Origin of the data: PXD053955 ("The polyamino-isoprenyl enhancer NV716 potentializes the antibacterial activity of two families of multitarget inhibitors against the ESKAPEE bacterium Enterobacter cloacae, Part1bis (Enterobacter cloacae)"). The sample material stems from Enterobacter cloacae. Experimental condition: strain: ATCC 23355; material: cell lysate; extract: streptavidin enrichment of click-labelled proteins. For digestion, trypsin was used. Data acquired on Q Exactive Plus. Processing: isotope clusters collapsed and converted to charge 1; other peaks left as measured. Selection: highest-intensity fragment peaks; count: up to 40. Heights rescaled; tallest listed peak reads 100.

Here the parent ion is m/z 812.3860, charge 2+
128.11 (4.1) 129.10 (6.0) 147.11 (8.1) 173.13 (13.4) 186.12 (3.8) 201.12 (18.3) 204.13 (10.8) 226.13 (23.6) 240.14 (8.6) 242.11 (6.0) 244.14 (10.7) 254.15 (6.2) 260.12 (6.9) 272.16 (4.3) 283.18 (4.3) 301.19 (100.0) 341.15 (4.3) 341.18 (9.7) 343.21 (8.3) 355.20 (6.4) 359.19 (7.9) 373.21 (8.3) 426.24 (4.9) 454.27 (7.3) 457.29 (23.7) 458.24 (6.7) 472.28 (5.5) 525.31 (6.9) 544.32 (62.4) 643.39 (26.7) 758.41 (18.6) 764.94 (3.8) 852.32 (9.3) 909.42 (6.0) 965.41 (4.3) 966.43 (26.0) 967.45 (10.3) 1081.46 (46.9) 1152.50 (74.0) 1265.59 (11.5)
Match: VTGTLADGC(+47.98)DVSRPGK (good)
Modifications: trioxidation on C9; Chemical formula: C64H110N20O27S; Precursor error: +0.3 ppm; Share of listed intensity explained: 91%; Backbone bonds with an ion: 13 of 15; Observed mass: 1622.757 Da
Labelled peaks: y1-H2O = 129.10; y1 = 147.11; a2 = 173.13; y2-H2O = 186.12; b2 = 201.12; y2 = 204.13; internal SR-H2O = 226.13; b3-H2O = 240.14; internal TGT-H2O = 242.11; internal SR = 244.14; internal GTL-H2O = 254.15; internal TGT = 260.12; internal GTL = 272.16; y3-H2O = 283.18; y3 = 301.19; b4-H2O = 341.18; internal VSR = 343.21; b4 = 359.19; internal TGTL = 373.21; b5-H2O = 454.27; y4 = 457.29; internal DVSR = 458.24; b5 = 472.28; y5 = 544.32; y6 = 643.39; y7 = 758.41; y8 = 909.42; y9 = 966.43; y10 = 1081.46; y11 = 1152.50; y12 = 1265.59